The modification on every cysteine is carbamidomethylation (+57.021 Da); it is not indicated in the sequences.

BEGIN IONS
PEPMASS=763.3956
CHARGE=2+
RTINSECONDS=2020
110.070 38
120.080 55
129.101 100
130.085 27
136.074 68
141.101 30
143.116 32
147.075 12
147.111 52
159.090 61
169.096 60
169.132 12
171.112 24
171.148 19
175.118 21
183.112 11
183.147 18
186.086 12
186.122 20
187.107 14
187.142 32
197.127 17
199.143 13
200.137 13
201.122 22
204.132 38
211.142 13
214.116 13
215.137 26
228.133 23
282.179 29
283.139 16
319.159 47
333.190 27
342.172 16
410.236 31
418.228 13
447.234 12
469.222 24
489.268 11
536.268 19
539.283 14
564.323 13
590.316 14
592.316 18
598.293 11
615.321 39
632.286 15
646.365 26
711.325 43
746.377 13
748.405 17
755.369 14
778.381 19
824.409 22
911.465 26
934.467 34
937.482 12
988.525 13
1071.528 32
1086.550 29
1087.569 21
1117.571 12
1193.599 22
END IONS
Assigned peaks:
147.111 y1
333.190 y2
447.234 y3
615.321 y5
778.381 y6
934.467 y8
1071.528 y9
536.268 y9(2+)
171.112 b2
228.133 b3
342.172 b4
592.316 b6
748.405 b8
911.465 b9
1193.599 b12
129.101 y1-H2O
130.085 y1-NH3
598.293 y5-NH3
143.116 a2
200.137 a3
564.323 a6
283.139 int(PAN)
110.070 immonium H
136.074 immonium Y
159.090 immonium W
Proposed peptide: GIGNIHGVYPANWK
How sure: 99%
Intensity explained: 47%
Bond coverage: 10 of 13
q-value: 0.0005

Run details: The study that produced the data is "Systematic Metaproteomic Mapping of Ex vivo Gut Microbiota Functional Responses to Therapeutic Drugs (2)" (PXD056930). The sample: organism: human gut metagenome; material: feces (ex vivo cultured gut microbiota). Digestion protease: trypsin. Mass spectrometer Orbitrap Exploris 480, fragmentation HCD.